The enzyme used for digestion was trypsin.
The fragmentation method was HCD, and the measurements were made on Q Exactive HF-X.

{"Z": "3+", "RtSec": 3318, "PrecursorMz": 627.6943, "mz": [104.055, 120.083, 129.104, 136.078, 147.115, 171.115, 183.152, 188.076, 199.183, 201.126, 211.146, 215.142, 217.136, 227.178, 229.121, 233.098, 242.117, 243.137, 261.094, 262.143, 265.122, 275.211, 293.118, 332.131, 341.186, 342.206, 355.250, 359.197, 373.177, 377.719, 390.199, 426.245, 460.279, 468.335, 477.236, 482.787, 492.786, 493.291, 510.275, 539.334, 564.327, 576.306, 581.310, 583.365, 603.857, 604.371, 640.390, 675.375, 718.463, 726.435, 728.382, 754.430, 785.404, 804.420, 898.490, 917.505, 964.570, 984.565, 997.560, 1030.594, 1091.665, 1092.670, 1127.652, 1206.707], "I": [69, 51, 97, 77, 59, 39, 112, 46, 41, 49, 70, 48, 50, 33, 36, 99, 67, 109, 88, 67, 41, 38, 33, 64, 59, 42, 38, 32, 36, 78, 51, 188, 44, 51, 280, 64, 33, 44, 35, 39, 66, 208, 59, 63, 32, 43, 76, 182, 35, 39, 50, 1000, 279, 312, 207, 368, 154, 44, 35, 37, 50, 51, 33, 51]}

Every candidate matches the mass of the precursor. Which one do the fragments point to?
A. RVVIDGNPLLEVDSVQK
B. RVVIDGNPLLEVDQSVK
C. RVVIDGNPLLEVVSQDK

C; RVVIDGNPLLEVVSQDK.

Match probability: 0.99
Assigned peaks:
ion	m/z
y1	147.115
y2	262.143
y3	390.199
y4	477.236
y5	576.306
y6	675.375
y7	804.420
y8	917.505
y9	1030.594
y10	1127.652
y10 2+	564.327
b3	355.250
b4	468.335
b5	583.365
b6	640.390
b7	754.430
b7 2+	377.719
b8 2+	426.245
b9	964.570
b9 2+	482.787
b10 2+	539.334
b11	1206.707
b11 2+	603.857
y1-H2O	129.104
y3-NH3	373.177
b2-NH3 2+	120.083
a7	726.435
internal-PL-CO	183.152
internal-LL-CO	199.183
internal-ID-CO	201.126
internal-PL	211.146
internal-LE-CO	215.142
internal-LL	227.178
internal-ID	229.121
internal-LE	243.137
internal-LEV	342.206